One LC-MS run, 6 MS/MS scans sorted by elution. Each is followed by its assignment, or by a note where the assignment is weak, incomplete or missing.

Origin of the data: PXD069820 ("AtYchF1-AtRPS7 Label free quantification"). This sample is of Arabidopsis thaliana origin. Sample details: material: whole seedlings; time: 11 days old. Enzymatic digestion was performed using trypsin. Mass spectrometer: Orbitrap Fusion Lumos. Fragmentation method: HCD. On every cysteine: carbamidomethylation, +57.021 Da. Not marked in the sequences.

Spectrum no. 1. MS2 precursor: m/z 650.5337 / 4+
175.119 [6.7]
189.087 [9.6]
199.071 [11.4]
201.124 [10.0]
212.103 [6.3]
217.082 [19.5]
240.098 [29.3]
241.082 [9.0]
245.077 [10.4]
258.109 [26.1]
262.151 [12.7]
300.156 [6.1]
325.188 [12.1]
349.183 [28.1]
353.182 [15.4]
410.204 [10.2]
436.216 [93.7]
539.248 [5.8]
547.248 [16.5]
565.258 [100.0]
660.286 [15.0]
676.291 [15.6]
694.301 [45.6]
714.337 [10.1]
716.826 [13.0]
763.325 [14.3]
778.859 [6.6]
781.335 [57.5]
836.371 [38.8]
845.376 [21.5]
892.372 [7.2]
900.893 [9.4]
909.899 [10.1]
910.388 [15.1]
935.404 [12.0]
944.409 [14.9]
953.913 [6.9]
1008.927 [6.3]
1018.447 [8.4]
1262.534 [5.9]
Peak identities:
  175.119 y1
  189.087 internal-ST
  199.071 internal-ES-H2O
  217.082 internal-ES
  240.098 b2-H2O
  241.082 b2-NH3
  245.077 internal-ED
  258.109 b2
  262.151 y2
  300.156 internal-IGE
  349.183 y3
  353.182 b3-H2O
  410.204 b4-H2O
  436.216 y4
  539.248 b5-H2O
  547.248 y5-H2O
  565.258 y5
  676.291 y6-H2O
  694.301 y6
  714.337 b13-H2O^2
  763.325 y7-H2O
  778.859 b14-H2O^2
  781.335 y7
  836.371 b15-H2O^2
  845.376 b15^2
  892.372 y8-H2O
  900.893 b16-H2O^2
  909.899 b16^2
  944.409 b17-H2O^2
  1008.927 b18-H2O^2
Top hit: EQIGESTKKEAEDEDESEESSSR (90%)

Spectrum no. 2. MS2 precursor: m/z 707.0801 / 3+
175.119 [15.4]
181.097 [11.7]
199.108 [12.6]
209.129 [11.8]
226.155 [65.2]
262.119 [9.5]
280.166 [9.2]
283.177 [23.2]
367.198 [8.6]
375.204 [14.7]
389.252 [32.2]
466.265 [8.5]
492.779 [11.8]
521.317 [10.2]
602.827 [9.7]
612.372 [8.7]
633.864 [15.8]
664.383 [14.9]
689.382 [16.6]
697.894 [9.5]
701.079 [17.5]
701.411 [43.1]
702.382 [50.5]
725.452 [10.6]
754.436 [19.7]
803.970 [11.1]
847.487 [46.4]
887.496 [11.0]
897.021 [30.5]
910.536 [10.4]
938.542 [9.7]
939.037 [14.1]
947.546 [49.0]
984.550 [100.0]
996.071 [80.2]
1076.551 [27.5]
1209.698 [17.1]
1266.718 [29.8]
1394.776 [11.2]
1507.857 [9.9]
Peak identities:
  175.119 y1
  181.097 internal-PT-H2O
  199.108 internal-PT
  209.129 b2-NH3
  226.155 b2
  283.177 internal-GPK
  389.252 y3
  492.779 y9^2
  612.372 b6
  633.864 y12^2
  664.383 y19^3
  689.382 y13-NH3^2
  697.894 y13^2
  701.079 parent-H2O^3
  701.411 parent-NH3^3
  702.382 y6
  725.452 b7
  754.436 y14^2
  803.970 y15^2
  847.487 y16^2
  887.496 y8
  897.021 y17^2
  910.536 b9
  938.542 y18-H2O^2
  939.037 y18-NH3^2
  947.546 y18^2
  984.550 y9
  996.071 y19^2
  1209.698 y11
  1266.718 y12
  1394.776 y13
  1507.857 y14
Top hit: KPTVSVIQGPKPGKPTDLTR (99%)

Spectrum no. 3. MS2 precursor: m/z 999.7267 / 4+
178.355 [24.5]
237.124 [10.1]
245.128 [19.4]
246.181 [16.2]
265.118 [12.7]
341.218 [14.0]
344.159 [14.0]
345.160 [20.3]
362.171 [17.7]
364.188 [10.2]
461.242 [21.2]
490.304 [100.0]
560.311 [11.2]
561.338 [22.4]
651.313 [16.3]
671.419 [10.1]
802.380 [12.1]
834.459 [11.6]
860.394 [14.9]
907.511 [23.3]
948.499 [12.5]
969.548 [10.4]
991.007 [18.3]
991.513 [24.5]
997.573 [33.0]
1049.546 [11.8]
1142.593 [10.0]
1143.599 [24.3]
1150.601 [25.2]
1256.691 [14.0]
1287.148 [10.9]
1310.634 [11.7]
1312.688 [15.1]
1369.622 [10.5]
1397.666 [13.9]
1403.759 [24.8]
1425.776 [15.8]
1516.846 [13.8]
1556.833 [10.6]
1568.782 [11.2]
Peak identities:
  246.181 y2
  344.159 internal-PTY-H2O
  345.160 internal-CLA
  362.171 internal-PTY
  364.188 internal-TYV
  461.242 internal-PTYV
  490.304 y4
  560.311 internal-PTYVV
  561.338 y5
  834.459 y7
  948.499 y8
  1049.546 y9
  1150.601 y10
  1310.634 y11
  1397.666 y12
Top hit: GDIPTYVVGVNADAYSHDEPIISNASCTTNCLAPFVK (90%)

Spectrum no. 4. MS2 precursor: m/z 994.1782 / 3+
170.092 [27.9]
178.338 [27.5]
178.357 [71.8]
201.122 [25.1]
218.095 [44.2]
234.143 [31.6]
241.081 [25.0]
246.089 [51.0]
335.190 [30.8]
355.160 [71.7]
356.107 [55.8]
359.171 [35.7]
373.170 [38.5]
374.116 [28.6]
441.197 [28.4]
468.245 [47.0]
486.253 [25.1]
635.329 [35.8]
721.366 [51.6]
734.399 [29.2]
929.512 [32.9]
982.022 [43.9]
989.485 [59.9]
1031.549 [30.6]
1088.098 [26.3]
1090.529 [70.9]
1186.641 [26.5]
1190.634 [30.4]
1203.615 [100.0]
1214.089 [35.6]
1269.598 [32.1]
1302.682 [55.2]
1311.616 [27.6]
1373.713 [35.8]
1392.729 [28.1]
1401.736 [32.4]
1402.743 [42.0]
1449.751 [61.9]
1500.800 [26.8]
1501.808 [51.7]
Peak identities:
  234.143 y2
  241.081 b2-H2O
  335.190 y3
  356.107 b3-H2O
  374.116 b3
  635.329 y6
  734.399 y7
  982.022 y20^2
  1031.549 y21^2
  1088.098 y22^2
  1392.729 y13
  1449.751 y14
Top hit: EEDIDGFLVGGASLKGPEFATIVNSVTSK (90%)

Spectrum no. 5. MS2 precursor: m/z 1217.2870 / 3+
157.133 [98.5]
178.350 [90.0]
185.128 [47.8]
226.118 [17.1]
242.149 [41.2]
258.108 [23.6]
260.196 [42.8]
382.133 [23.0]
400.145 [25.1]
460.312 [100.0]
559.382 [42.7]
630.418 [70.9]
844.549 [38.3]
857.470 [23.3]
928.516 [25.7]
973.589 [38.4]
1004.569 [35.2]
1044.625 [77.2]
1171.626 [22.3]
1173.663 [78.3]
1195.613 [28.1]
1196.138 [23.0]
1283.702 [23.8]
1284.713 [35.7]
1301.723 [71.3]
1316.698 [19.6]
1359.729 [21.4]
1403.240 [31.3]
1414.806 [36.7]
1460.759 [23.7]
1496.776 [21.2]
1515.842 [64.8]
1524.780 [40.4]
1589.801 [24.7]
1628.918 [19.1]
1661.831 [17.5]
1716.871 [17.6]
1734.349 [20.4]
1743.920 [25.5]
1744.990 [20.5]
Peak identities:
  157.133 a2
  185.128 b2
  242.149 b3
  258.108 internal-QE
  260.196 y2
  460.312 y4
  559.382 y5
  630.418 y6
  844.549 y8
  973.589 y9
  1044.625 y10
  1173.663 y11
  1283.702 y12-H2O
  1284.713 y12-NH3
  1301.723 y12
  1359.729 y24^2
  1403.240 y25^2
  1414.806 y13
  1460.759 y26^2
  1515.842 y14
  1524.780 y28^2
  1628.918 y15
Top hit: AIGSGSEGADSSLQEQFNKDITLQEAETIAVSILK (50%); else AIGSGSEGADSSLQEQFNKDLTLQEAETIAVSILK (50%)
I/L variants: identical fragment masses.

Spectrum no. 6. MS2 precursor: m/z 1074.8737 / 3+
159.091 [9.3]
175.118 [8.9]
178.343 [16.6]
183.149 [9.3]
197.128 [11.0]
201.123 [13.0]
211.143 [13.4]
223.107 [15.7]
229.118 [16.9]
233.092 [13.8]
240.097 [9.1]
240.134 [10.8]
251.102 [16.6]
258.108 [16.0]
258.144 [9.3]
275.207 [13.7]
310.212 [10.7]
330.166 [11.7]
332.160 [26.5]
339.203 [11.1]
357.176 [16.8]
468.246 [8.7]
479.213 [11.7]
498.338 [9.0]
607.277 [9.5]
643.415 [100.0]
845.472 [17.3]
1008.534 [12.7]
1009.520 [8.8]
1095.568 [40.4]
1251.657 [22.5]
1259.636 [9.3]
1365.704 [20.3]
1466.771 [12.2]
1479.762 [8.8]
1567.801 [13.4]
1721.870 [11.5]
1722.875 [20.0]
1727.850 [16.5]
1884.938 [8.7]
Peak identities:
  201.123 internal-VT
  223.107 a2
  229.118 internal-VE
  233.092 b2-H2O
  240.097 internal-EQ-H2O
  240.134 internal-GVT-H2O
  251.102 b2
  258.108 internal-EQ
  258.144 internal-GVT
  275.207 y2
  330.166 internal-TVE
  332.160 b3-H2O
  357.176 internal-VEQ
  479.213 b4
  607.277 b5
  643.415 y6
  845.472 y8
  1008.534 y9
  1095.568 y10
  1251.657 y12
  1365.704 y13
  1721.870 y17
  1722.875 y17+i
  1884.938 y18
Top hit: YSVEQVGVTVEFYGGELNGVSYSDPATVKK (90%)